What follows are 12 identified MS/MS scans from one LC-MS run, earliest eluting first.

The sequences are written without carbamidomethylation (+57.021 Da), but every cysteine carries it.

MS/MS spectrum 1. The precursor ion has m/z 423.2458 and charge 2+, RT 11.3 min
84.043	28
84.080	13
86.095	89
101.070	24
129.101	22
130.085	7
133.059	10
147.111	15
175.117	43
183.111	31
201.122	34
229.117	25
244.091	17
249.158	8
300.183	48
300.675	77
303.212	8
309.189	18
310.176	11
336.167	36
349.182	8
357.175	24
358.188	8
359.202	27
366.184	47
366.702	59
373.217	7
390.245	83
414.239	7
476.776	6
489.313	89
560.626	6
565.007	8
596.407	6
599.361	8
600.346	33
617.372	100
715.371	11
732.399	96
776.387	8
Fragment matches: {"y1": 175.117, "y2": 303.212, "y3": 390.245, "y4": 489.313, "y5": 617.372, "y5 2+": 309.189, "y6": 732.399, "y6 2+": 366.702, "b2": 229.117, "b3": 357.175, "y3-NH3": 373.217, "y5-H2O": 599.361, "y5-NH3": 600.346, "y5-H2O 2+": 300.183, "y5-NH3 2+": 300.675, "y6-NH3": 715.371, "y6-NH3 2+": 358.188, "a2": 201.122, "prec-H2O 2+": 414.239, "internal-DQ": 244.091, "imm Q-NH3": 84.043, "imm K-NH3": 84.080, "imm L/I": 86.095, "imm Q": 101.070}
Possible peptides:
1. LDQVSKR: 0.99
Backbone bonds with an ion: 6 of 6

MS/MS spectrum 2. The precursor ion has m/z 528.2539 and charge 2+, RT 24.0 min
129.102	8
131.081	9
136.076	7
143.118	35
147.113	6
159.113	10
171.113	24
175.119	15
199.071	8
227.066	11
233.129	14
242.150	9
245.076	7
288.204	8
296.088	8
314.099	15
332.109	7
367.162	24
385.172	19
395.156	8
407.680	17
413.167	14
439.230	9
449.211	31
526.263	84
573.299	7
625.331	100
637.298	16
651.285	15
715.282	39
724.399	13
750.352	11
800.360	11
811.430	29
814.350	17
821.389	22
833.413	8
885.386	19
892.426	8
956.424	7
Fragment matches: {"y1": 175.119, "y3": 439.230, "y4": 526.263, "y5": 625.331, "y6": 724.399, "y7": 811.430, "b2": 245.076, "b3": 332.109, "b2-H2O": 227.066, "b3-H2O": 314.099, "b4-H2O": 413.167, "imm Y": 136.076}
Possible peptides:
1. EDSVVSTYR: 0.99
Backbone bonds with an ion: 6 of 8 | Protein: Pyruvate dehydrogenase E1 component subunit alpha (KIW84_030066, A0A9D4XM73)

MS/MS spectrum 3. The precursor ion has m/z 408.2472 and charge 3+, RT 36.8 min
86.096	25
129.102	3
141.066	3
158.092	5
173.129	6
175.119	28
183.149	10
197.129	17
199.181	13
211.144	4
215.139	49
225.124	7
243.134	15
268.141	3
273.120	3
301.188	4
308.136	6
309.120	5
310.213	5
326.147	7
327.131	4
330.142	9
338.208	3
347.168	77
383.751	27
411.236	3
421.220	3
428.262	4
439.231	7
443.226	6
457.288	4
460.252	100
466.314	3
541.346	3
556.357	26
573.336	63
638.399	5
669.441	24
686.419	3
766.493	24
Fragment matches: {"y3": 301.188, "y4": 457.288, "y5": 556.357, "y6": 669.441, "y7": 766.493, "y7 2+": 383.751, "y1-H2O": 129.102, "b4-H2O": 326.147, "b4-NH3": 327.131, "b5-H2O": 439.231, "a2": 158.092, "internal-PLV": 310.213, "internal-PLVR": 466.314, "imm L/I": 86.096}
Possible peptides:
1. QGASIPLVRPGK: 0.90
Backbone bonds with an ion: 5 of 11

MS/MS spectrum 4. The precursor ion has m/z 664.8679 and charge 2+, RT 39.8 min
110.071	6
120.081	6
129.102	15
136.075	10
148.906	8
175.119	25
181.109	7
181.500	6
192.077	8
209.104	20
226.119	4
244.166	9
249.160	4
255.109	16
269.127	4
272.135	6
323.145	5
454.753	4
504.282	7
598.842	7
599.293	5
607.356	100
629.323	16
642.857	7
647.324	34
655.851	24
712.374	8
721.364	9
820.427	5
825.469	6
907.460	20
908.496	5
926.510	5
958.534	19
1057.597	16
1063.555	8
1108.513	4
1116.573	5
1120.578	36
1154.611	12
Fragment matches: {"y1": 175.119, "y4": 504.282, "y9": 958.534, "y10": 1057.597, "y11 2+": 607.356, "b2": 272.135, "b6": 599.293, "b7": 712.374, "b8": 825.469, "b9": 926.510, "b11": 1154.611, "y11-NH3 2+": 598.842, "b2-NH3": 255.109, "b9-H2O": 908.496, "b9-H2O 2+": 454.753, "prec-H2O 2+": 655.851}
Possible peptides:
1. DRVGGNIITVER: 0.99
Backbone bonds with an ion: 8 of 11 | Protein: Protoporphyrinogen oxidase (KIW84_064321, A0A9D5A5Z7)

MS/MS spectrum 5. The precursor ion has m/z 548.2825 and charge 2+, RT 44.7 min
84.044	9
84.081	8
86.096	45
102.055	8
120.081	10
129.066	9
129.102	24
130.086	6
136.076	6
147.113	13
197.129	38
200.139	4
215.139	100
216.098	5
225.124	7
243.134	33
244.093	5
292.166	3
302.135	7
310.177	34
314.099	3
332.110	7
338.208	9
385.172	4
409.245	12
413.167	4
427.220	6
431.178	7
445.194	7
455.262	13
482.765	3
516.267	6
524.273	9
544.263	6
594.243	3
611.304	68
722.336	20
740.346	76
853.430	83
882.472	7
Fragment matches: {"y1": 147.113, "y2": 310.177, "y3": 409.245, "y4": 524.273, "y5": 611.304, "y6": 740.346, "y7": 853.430, "y7 2+": 427.220, "b2": 243.134, "y1-H2O": 129.102, "y1-NH3": 130.086, "y2-H2O": 292.166, "y6-H2O": 722.336, "b2-H2O": 225.124, "b3-H2O": 338.208, "a1": 102.055, "a2": 215.139, "internal-SDV": 302.135, "internal-ESD-H2O": 314.099, "internal-ESD": 332.110, "internal-ESDV": 431.178, "internal-LESD": 445.194, "imm E-H2O": 84.044, "imm K-NH3": 84.081, "imm L/I": 86.096, "imm Y": 136.076}
Possible peptides:
1. EILESDVYK: 0.99
Backbone bonds with an ion: 7 of 8 | Protein: Methyltransferase domain-containing protein (KIW84_073689, A0A9D4VQQ2)

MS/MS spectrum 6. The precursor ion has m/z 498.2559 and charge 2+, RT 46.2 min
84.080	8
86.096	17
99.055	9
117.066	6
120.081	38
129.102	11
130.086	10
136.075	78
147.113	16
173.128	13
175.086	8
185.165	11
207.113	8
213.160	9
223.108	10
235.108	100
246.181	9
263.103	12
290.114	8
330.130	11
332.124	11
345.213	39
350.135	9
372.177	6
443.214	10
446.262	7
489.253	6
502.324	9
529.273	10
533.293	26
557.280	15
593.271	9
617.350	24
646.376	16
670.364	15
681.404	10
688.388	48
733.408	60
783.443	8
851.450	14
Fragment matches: {"y1": 147.113, "y3": 345.213, "y4": 446.262, "y5": 533.293, "y6": 646.376, "y7": 733.408, "b2": 263.103, "b3": 350.135, "y1-H2O": 129.102, "y1-NH3": 130.086, "b3-H2O": 332.124, "a2": 235.108, "prec-H2O 2+": 489.253, "imm K-NH3": 84.080, "imm L/I": 86.096, "imm F": 120.081}
Possible peptides:
1. DFSISTPTK: 0.99
Backbone bonds with an ion: 6 of 8 | Protein: Uncharacterized protein (KIW84_074098, A0A9D4VSV0)

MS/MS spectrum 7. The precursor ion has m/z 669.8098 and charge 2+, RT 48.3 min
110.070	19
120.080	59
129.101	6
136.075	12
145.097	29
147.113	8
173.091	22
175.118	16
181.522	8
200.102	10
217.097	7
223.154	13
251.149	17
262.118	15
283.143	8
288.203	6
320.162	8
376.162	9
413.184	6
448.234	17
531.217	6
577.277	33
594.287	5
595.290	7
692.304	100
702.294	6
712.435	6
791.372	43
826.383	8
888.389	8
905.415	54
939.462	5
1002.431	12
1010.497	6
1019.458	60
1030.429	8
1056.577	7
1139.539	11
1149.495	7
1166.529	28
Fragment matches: {"y1": 175.118, "y2": 288.203, "y3": 448.234, "y4": 577.277, "y5": 692.304, "y6": 791.372, "y7": 905.415, "y8": 1019.458, "y9": 1166.529, "b2": 173.091, "b3": 320.162, "y7-NH3": 888.389, "y8-NH3": 1002.431, "y9-NH3": 1149.495, "b5-NH3": 531.217, "a2": 145.097, "internal-FN": 262.118, "internal-FNN": 376.162, "imm F": 120.080}
Possible peptides:
1. TAFNNVDECLR: 0.99
Backbone bonds with an ion: 9 of 10 | Protein: DUF7880 domain-containing protein (KIW84_051205, A0A9D4WKL1)

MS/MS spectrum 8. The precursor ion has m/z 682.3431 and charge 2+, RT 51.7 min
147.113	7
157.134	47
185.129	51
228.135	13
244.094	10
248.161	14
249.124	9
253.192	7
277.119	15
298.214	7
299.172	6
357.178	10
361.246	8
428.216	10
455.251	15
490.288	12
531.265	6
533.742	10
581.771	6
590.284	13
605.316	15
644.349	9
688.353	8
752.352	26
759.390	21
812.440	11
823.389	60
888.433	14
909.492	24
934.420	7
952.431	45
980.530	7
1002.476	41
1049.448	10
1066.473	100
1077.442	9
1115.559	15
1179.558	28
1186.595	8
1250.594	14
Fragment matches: {"y1": 147.113, "y2": 248.161, "y3": 361.246, "y4": 490.288, "y5": 605.316, "y6": 752.352, "y7": 823.389, "y8": 952.431, "y9": 1066.473, "y9 2+": 533.742, "y10": 1179.558, "y10 2+": 590.284, "y11": 1250.594, "b2": 185.129, "b3": 298.214, "y6-CH4SO": 688.353, "y7-CH4SO": 759.390, "y8-CH4SO": 888.433, "y8-H2O": 934.420, "y9-CH4SO": 1002.476, "y9-NH3": 1049.448, "y10-CH4SO": 1115.559, "y10-NH3 2+": 581.771, "y11-CH4SO": 1186.595, "a2": 157.134, "internal-IN": 228.135, "internal-NE": 244.094, "internal-AIN": 299.172, "internal-INE": 357.178, "internal-AINE": 428.216}
Possible peptides:
1. IAINEAM(ox)DELTK: 0.99
Backbone bonds with an ion: 11 of 11

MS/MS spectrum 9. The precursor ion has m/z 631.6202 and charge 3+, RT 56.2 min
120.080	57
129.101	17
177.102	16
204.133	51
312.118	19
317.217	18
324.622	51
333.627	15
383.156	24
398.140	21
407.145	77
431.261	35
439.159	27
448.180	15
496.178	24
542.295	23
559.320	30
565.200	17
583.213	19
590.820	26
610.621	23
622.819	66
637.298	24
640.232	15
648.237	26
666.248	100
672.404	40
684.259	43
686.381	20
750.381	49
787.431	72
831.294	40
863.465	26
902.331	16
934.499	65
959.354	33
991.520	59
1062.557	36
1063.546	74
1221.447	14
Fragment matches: {"y2": 204.133, "y3": 317.217, "y4": 431.261, "y5": 559.320, "y6": 672.404, "y7": 787.431, "y8": 934.499, "y9": 991.520, "y10": 1062.557, "y1-H2O": 129.101, "y5-NH3": 542.295, "b6-NH3": 565.200, "b7-NH3": 666.248, "b7-NH3 2+": 333.627, "b8-NH3 2+": 407.145, "imm F": 120.080}
Possible peptides:
1. HGENGSTM(ox)AGFDIQNIGK selected as M+1: 0.90
Backbone bonds with an ion: 9 of 17

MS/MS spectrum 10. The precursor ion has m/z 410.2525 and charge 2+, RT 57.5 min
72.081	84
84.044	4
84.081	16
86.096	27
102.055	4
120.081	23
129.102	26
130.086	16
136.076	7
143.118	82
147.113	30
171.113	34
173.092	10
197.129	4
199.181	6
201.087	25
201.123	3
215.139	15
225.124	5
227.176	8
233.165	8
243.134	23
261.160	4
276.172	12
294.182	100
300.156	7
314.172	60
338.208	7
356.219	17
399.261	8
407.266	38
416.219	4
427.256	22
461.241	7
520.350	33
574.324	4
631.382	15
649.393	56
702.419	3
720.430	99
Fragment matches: {"y1": 147.113, "y2": 294.182, "y3": 407.266, "y4": 520.350, "y5": 649.393, "y6": 720.430, "b2": 171.113, "b3": 300.156, "y1-H2O": 129.102, "y1-NH3": 130.086, "y2-H2O": 276.172, "y5-H2O": 631.382, "y6-H2O": 702.419, "a2": 143.118, "internal-AE-CO": 173.092, "internal-LL-CO": 199.181, "internal-AE": 201.087, "internal-EL-CO": 215.139, "internal-EL-H2O": 225.124, "internal-LL": 227.176, "internal-LF-CO": 233.165, "internal-EL": 243.134, "internal-LF": 261.160, "internal-AEL": 314.172, "internal-ELL-H2O": 338.208, "internal-ELL": 356.219, "internal-AELL": 427.256, "imm V": 72.081, "imm E-H2O": 84.044, "imm K-NH3": 84.081, "imm L/I": 86.096, "imm E": 102.055, "imm F": 120.081}
Possible peptides:
1. VAELLFK: 0.99
Backbone bonds with an ion: 6 of 6 | Protein: Rhodanese-like domain-containing protein 4A, chloroplastic (KIW84_033341, A0A9D4Y0E4)

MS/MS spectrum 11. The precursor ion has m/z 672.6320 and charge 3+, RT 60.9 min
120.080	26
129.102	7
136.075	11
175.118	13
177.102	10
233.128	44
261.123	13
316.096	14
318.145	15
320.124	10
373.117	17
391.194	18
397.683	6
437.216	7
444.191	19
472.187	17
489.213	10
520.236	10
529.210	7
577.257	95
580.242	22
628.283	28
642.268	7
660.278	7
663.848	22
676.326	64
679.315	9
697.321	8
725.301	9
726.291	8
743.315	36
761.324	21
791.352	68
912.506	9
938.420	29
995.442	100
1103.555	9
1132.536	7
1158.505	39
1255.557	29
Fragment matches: {"y1": 175.118, "y3": 391.194, "y4": 520.236, "y5": 577.257, "y6": 676.326, "y7": 791.352, "y8": 938.420, "y9": 995.442, "y10": 1158.505, "y11": 1255.557, "y11 2+": 628.283, "b5": 489.213, "b8": 660.278, "b9": 761.324, "b3-NH3": 316.096, "b4-NH3": 373.117, "b5-NH3": 472.187, "b6-NH3": 529.210, "b8-H2O": 642.268, "b9-CH4SO": 697.321, "b9-H2O": 743.315, "internal-PY-CO": 233.128, "internal-PY": 261.123, "internal-PYG": 318.145, "internal-GFD": 320.124, "internal-PYGFD": 580.242, "imm F": 120.080, "imm Y": 136.075}
Possible peptides:
1. QGM(ox)GVGGGTPYGFDVGESER: 0.99
Backbone bonds with an ion: 12 of 19 | Protein: peptidylprolyl isomerase (KIW84_062100, A0A9D4W605)

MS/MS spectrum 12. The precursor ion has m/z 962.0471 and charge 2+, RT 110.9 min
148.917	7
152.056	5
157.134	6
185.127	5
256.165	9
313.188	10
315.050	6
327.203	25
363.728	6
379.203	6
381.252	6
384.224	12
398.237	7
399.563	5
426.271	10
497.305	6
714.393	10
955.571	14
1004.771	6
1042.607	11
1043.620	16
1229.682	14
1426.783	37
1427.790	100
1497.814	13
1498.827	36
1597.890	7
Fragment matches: {"y3": 379.203, "y9": 955.571, "y10": 1042.607, "y13": 1426.783, "y14": 1497.814, "b2": 185.127, "b3": 256.165, "b4": 327.203, "b5": 426.271, "b6": 497.305, "b15-H2O": 1427.790, "a2": 157.134, "internal-AAVA": 313.188}
Possible peptides:
1. AIAAVAPTWSGPLPIVFGR: 0.90
Backbone bonds with an ion: 8 of 18 | Protein: AB hydrolase-1 domain-containing protein (KIW84_041668, A0A9D4X8V8)

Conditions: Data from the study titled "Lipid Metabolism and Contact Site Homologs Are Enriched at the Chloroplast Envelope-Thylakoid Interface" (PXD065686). The sample material stems from Lathyrus oleraceus. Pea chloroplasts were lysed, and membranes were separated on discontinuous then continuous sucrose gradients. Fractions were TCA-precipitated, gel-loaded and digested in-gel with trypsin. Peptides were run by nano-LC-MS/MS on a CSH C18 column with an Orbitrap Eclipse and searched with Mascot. The sample: material: chloroplast membrane fraction; extract: sucrose gradient membrane fraction, in-gel tryptic digest. The protease used was trypsin. For these measurements the instrument was Orbitrap Eclipse.